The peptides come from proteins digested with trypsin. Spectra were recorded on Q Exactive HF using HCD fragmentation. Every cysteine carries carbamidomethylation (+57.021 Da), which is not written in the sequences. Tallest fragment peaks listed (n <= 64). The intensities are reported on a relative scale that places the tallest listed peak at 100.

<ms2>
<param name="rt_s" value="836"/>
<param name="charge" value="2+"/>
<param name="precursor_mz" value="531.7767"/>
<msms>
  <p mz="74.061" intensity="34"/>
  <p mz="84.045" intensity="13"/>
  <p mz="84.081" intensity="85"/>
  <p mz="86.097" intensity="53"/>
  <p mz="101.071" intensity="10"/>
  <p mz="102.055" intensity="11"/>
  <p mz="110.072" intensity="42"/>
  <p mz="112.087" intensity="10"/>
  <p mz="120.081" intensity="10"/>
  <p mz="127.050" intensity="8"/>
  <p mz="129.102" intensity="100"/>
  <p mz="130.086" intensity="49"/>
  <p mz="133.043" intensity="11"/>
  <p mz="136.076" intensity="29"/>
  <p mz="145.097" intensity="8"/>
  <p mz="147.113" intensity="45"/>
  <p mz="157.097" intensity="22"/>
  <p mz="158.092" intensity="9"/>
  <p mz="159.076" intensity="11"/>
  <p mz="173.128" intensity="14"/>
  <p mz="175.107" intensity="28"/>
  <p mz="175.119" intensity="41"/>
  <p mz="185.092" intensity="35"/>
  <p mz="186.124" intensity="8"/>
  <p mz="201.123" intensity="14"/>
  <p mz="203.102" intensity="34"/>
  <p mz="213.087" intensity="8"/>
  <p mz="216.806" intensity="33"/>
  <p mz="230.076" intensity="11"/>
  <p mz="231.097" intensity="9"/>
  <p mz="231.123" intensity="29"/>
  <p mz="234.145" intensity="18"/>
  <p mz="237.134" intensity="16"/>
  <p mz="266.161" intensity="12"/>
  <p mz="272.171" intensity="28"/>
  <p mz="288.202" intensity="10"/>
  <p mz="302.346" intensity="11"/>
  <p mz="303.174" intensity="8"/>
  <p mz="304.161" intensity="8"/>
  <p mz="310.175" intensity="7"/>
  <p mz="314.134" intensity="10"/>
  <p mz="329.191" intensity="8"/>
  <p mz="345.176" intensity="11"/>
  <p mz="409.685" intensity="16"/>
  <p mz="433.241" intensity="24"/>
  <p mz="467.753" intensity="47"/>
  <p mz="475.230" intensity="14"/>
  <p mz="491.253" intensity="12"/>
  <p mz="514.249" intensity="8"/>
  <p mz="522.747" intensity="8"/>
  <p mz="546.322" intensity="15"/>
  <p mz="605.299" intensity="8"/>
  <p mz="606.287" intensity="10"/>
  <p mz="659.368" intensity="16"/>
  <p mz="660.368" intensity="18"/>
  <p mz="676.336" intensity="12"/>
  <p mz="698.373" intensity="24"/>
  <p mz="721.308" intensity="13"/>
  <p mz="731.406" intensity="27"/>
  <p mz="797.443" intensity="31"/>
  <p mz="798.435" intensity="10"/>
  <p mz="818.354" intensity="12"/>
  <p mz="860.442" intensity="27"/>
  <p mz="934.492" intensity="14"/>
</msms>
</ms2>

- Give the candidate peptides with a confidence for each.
  1) TTEANLAQSK, probability 0.99

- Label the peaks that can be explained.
  147.113 -> y1, 234.145 -> y2, 433.241 -> y4, 546.322 -> y5, 660.368 -> y6, 731.406 -> y7, 860.442 -> y8, 203.102 -> b2, 129.102 -> y1-H2O, 130.086 -> y1-NH3, 345.176 -> y3-NH3, 185.092 -> b2-H2O, 314.134 -> b3-H2O, 74.061 -> a1, 175.107 -> a2, 84.045 -> immonium E-H2O, 84.081 -> immonium K-NH3, 86.097 -> immonium L/I, 101.071 -> immonium Q, 102.055 -> immonium E

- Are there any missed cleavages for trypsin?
  Missed sites: 0.

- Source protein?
  Chromosome segregation protein SMC/ spindle pole protein (QR46_1727, A0A132NX43), residues 311 to 320.

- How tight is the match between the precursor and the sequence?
  We calculate m/z 531.7749, so the error is +3.3 ppm.